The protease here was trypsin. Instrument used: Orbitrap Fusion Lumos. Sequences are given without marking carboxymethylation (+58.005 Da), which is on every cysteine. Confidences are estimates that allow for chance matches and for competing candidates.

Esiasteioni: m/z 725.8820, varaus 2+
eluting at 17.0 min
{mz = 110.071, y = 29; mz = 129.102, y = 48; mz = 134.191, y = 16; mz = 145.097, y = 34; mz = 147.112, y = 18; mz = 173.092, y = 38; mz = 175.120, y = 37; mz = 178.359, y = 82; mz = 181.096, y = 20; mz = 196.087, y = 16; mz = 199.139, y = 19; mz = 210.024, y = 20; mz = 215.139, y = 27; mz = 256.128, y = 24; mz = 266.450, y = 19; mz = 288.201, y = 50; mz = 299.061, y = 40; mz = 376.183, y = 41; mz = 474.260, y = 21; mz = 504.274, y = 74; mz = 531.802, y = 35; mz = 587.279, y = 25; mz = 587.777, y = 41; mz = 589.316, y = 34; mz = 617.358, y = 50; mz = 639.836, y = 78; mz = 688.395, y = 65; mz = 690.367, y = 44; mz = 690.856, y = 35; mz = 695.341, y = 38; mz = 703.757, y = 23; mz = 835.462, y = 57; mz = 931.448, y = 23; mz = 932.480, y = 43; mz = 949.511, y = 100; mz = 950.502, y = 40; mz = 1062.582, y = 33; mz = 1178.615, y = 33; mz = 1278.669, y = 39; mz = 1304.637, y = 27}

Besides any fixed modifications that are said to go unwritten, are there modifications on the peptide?
The answer is no.

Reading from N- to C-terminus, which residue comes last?
The residue is lysine (K).

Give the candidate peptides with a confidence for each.
ATTDLNFALKNDK 0.99

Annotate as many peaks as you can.
129.102 (y1-H2O), 145.097 (a2), 147.112 (y1), 173.092 (b2), 256.128 (b3-H2O), 376.183 (y3), 504.274 (y4), 531.802 (y9++), 589.316 (y10++), 617.358 (y5), 639.836 (y11++), 688.395 (y6), 690.367 (y12++), 835.462 (y7), 932.480 (y8-NH3), 949.511 (y8), 1062.582 (y9), 1278.669 (y11), 1304.637 (b12)

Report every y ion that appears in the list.
y1, y3, y4, y5, y6, y7, y8, y9, y10, y11 and y12.